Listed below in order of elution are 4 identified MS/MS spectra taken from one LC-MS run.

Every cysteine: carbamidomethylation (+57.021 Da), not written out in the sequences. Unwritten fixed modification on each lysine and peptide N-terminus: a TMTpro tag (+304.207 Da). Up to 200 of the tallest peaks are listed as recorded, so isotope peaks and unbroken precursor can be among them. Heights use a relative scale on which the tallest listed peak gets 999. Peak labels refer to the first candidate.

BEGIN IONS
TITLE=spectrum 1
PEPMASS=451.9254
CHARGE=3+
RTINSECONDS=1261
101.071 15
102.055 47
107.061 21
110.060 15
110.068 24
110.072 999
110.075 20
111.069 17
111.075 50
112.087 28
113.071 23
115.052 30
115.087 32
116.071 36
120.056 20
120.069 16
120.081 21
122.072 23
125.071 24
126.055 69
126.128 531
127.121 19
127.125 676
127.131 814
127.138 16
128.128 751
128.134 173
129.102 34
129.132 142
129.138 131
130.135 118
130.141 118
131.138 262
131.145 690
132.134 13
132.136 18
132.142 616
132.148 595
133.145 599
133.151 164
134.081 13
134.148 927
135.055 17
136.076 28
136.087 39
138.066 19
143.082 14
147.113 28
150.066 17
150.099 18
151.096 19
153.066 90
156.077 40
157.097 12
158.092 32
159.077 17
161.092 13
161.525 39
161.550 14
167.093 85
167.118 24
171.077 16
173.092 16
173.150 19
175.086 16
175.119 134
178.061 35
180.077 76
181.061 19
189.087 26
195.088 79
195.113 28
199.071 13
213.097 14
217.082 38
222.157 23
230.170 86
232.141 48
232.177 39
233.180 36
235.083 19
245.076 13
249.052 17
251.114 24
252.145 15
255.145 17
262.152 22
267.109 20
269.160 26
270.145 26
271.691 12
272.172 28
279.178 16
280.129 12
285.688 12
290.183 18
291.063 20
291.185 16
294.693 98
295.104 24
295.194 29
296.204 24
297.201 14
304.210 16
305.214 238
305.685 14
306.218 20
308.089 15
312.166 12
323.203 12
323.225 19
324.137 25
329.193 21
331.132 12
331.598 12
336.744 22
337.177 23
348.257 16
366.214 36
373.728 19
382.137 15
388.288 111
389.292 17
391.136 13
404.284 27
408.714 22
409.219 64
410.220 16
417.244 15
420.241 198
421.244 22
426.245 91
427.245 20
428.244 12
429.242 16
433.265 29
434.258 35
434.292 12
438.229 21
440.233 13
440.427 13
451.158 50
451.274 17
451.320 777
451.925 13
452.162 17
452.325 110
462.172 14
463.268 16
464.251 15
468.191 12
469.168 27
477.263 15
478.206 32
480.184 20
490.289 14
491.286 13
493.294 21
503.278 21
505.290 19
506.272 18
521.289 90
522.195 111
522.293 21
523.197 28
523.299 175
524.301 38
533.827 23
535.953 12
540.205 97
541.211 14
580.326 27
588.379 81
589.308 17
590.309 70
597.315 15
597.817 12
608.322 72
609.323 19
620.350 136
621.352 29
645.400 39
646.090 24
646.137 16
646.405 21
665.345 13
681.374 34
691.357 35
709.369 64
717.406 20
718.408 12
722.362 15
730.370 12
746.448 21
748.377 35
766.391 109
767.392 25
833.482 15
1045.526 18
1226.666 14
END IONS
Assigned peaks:
110.072: immonium H
111.075: immonium H M+1
126.128: reporter
127.121: reporter
127.125: reporter
127.131: reporter
127.138: reporter
128.128: reporter
128.134: reporter
129.132: reporter
129.138: reporter
130.135: reporter
130.141: reporter
131.138: reporter
131.145: reporter
132.134: reporter
132.136: reporter
132.142: reporter
132.148: reporter
133.145: reporter
133.151: reporter
134.148: reporter
294.693: y2++
295.194: y2++ M+1
305.214: intact tag
306.218: intact tag M+1
323.203: y3++
373.728: y4++
417.244: y5++
420.241: b1+
421.244: b1+ M+1
434.292: y1-NH3+
451.925: precursor+++
493.294: a2+
503.278: b2-H2O+
521.289: b2+
522.293: b2+ M+1
580.326: a3+
588.379: y2+
590.309: b3-H2O+
608.322: b3+
609.323: b3+ M+1
645.400: y3+
646.405: y3+ M+1
681.374: a4+
691.357: b4-H2O+
709.369: b4+
746.448: y4+
748.377: b5-H2O+
766.391: b5+
767.392: b5+ M+1
833.482: y5+
Possible identities:
* DTSTGHK - high
Chemical formula: C45[13C]14H98N12[15N]4O19
Intensity explained: 66%
Order taken from the database: H6-K7

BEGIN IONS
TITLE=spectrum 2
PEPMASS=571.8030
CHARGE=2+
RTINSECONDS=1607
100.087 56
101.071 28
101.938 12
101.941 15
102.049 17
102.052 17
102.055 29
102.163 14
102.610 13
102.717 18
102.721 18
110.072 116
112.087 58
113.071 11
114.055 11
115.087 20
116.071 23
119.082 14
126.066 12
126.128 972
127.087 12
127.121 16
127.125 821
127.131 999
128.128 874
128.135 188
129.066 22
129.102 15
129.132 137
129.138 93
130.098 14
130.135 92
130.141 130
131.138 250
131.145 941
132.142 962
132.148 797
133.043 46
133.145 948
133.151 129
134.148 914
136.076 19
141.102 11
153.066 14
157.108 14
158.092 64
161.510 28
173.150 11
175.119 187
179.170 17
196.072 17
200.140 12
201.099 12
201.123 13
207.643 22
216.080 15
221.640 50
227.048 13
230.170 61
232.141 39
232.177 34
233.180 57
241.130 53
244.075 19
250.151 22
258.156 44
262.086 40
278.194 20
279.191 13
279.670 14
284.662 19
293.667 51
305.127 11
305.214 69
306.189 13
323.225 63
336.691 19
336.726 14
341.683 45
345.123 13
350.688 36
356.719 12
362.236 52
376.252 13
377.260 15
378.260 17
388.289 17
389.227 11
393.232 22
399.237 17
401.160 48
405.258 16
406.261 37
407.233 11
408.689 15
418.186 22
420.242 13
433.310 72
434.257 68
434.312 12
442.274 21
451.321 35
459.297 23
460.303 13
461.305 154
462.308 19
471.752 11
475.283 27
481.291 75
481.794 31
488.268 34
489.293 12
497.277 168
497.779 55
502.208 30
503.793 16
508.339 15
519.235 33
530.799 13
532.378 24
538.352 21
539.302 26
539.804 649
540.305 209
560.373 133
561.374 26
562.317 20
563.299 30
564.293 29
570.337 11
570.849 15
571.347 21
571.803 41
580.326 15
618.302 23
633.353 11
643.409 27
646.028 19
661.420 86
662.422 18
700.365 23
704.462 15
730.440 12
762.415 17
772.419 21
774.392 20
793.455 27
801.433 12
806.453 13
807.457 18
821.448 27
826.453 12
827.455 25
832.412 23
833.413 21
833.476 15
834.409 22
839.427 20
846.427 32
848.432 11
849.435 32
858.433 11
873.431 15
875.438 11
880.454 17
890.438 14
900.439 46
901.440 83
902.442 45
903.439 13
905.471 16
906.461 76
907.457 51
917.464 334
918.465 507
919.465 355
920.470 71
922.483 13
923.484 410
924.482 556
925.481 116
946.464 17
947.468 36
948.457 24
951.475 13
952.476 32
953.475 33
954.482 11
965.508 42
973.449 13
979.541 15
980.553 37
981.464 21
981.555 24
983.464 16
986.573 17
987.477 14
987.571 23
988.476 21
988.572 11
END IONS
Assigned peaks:
112.087: immonium R-NH3
126.128: reporter
127.121: reporter
127.125: reporter
127.131: reporter
128.128: reporter
128.135: reporter
129.132: reporter
129.138: reporter
130.135: reporter
130.141: reporter
131.138: reporter
131.145: reporter
132.142: reporter
132.148: reporter
133.043: immonium C(cam)
133.145: reporter
133.151: reporter
134.148: reporter
157.108: y1-H2O+
158.092: y1-NH3+
175.119: y1+
258.156: y2-CH4SO+
305.127: y2-NH3+
305.214: intact tag
362.236: b1+
418.186: y3-CH4SO+
433.310: a2+
434.312: a2+ M+1
461.305: b2+
462.308: b2+ M+1
519.235: y4-CH4SO+
532.378: a3+
539.804: precursor-CH4SO++
540.305: precursor-CH4SO++ M+1
560.373: b3+
561.374: b3+ M+1
571.803: precursor++
618.302: y5-CH4SO+
643.409: b4-H2O+
661.420: b4+
662.422: b4+ M+1
793.455: a5+
821.448: b5+
Possible identities:
* GVVTCM[+15.9949]R - fairly high
Chemical formula: C40[13C]7H84N12[15N]2O14S2
Intensity explained: 65%
Order taken from the database: none

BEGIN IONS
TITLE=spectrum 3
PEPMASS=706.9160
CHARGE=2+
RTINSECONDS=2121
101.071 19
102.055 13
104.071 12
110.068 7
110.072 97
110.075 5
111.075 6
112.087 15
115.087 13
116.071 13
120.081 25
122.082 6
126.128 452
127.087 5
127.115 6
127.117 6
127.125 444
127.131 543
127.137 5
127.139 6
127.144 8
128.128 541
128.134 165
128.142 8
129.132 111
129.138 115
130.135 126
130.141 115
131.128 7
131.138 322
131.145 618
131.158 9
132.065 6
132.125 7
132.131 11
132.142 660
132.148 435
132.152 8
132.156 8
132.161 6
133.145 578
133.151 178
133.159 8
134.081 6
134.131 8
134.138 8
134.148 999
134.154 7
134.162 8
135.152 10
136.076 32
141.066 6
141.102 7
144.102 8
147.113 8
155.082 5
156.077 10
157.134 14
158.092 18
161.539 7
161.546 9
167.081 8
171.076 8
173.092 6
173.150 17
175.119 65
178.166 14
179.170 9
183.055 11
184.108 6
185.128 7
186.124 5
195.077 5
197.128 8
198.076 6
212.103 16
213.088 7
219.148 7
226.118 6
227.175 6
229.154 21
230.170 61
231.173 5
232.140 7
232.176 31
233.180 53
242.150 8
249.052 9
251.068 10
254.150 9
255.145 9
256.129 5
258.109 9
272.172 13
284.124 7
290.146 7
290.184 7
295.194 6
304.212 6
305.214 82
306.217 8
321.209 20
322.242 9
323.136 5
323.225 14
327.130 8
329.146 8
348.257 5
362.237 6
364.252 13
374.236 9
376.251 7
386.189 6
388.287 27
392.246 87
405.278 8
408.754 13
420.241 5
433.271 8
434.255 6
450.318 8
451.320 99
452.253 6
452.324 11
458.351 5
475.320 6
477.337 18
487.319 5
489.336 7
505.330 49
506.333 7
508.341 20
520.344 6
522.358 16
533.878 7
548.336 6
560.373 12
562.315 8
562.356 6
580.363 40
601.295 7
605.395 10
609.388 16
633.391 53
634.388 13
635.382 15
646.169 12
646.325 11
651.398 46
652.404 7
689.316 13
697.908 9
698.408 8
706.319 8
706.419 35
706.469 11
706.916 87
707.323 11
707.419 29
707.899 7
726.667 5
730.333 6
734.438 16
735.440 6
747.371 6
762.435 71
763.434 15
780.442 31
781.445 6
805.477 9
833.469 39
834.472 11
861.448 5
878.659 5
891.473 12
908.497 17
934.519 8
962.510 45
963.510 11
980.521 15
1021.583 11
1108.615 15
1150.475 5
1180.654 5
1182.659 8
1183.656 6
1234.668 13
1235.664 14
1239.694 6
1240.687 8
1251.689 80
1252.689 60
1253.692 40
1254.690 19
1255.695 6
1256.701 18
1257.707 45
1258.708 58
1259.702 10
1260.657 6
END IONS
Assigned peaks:
101.071: immonium Q
102.055: immonium E
126.128: reporter
127.125: reporter
127.131: reporter
127.137: reporter
127.139: reporter
128.128: reporter
128.134: reporter
128.142: reporter
129.132: reporter
129.138: reporter
130.135: reporter
130.141: reporter
131.138: reporter
131.145: reporter
132.142: reporter
132.148: reporter
132.152: reporter
133.145: reporter
133.151: reporter
134.148: reporter
134.154: reporter
135.152: reporter
305.214: intact tag
306.217: intact tag M+1
329.146: int. QEA
364.252: a1+
392.246: b1+
451.320: y1+
452.324: y1+ M+1
477.337: a2+
487.319: b2-H2O+
505.330: b2+
506.333: b2+ M+1
562.356: y2-H2O+
580.363: y2+
605.395: a3+
633.391: b3+
651.398: y3+
652.404: y3+ M+1
697.908: precursor-H2O++
698.408: precursor-H2O++ M+1
706.916: precursor++
707.419: precursor++ M+1
734.438: a4+
735.440: a4+ M+1
762.435: b4+
763.434: b4+ M+1
780.442: y4+
781.445: y4+ M+1
805.477: a5+
833.469: b5+
834.472: b5+ M+1
891.473: y5-NH3+
908.497: y5+
934.519: a6+
962.510: b6+
963.510: b6+ M+1
1021.583: y6+
Possible identities:
* SLQEAEK - high
Chemical formula: C49[13C]14H107N11[15N]4O20
Intensity explained: 80%
Order taken from the database: none

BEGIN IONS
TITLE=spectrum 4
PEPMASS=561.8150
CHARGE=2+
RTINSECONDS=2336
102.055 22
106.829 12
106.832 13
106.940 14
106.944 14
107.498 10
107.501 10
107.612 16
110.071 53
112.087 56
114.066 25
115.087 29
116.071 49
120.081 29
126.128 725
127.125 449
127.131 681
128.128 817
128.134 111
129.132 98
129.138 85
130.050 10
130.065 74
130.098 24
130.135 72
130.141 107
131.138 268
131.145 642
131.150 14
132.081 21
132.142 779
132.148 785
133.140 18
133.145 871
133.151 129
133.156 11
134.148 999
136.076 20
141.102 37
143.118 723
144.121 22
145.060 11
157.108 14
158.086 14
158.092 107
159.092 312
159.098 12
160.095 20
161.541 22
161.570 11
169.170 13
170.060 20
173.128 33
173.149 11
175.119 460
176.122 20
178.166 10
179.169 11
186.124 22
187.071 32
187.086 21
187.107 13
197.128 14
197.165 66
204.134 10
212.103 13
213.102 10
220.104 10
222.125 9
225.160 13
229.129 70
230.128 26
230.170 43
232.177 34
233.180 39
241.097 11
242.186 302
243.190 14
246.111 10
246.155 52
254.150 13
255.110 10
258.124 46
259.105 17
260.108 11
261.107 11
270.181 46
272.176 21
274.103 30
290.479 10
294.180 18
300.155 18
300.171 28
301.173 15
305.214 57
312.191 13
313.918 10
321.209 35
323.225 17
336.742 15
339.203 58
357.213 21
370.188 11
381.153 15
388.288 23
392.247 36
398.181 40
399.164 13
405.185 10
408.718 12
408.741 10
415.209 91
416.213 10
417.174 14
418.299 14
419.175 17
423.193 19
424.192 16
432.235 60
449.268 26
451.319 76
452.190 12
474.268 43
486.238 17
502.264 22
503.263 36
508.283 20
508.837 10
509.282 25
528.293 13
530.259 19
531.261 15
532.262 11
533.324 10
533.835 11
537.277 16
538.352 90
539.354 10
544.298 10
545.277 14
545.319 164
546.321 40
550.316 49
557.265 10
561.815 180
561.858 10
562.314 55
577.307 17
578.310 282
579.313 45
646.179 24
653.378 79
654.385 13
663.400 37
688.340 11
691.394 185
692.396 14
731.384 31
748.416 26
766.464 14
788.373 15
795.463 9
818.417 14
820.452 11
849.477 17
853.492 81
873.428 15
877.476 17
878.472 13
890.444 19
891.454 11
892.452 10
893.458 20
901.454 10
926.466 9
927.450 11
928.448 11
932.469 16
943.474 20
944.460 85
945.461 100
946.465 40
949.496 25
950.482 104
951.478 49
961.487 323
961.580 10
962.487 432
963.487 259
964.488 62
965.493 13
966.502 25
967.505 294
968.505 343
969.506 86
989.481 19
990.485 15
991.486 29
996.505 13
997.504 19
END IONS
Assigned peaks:
102.055: immonium E
112.087: immonium R-NH3
126.128: reporter
127.125: reporter
127.131: reporter
128.128: reporter
128.134: reporter
129.132: reporter
129.138: reporter
130.135: reporter
130.141: reporter
131.138: reporter
131.145: reporter
131.150: reporter
132.142: reporter
132.148: reporter
133.140: reporter
133.145: reporter
133.151: reporter
133.156: reporter
134.148: reporter
157.108: y1-H2O+
158.092: y1-NH3+
159.092: immonium W
160.095: immonium W M+1
175.119: y1+
176.122: y1+ M+1
229.129: y2-NH3+
246.155: y2+
300.155: int. GEI
305.214: intact tag
392.247: b1+
415.209: y3-NH3+
416.213: y3-NH3+ M+1
432.235: y3+
449.268: b2+
528.293: y4-NH3+
545.319: y4+
546.321: y4+ M+1
550.316: a3+
561.815: precursor++
562.314: precursor++ M+1
578.310: b3+
579.313: b3+ M+1
663.400: a4+
691.394: b4+
692.396: b4+ M+1
731.384: y6+
849.477: a5+
877.476: b5+
878.472: b5+ M+1
Possible identities:
* SGEIWAR - high
Chemical formula: C44[13C]7H80N12[15N]2O14
Intensity explained: 63%
Order taken from the database: none

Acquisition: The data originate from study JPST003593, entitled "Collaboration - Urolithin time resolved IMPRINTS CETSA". Organism of origin: Homo sapiens. Digestion was done with trypsin. These are HCD spectra acquired on Q Exactive.